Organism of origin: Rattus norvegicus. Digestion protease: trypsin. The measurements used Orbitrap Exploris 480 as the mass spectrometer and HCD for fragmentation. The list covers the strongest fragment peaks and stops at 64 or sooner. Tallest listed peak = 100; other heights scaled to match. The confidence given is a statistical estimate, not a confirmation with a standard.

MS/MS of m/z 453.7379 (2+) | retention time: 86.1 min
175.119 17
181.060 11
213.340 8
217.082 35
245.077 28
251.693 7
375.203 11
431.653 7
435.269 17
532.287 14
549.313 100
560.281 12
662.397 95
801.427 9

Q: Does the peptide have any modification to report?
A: None.

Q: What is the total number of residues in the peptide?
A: 7 residues.

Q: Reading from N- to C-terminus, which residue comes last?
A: Arginine (R).

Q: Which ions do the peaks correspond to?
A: 175.119 -> y1 | 217.082 -> a2 | 245.077 -> b2 | 375.203 -> int INF | 435.269 -> y3 | 532.287 -> y4-NH3 | 549.313 -> y4 | 662.397 -> y5

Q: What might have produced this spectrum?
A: DEINFLR
Confidence in the match: confident
Close rivals: none in contention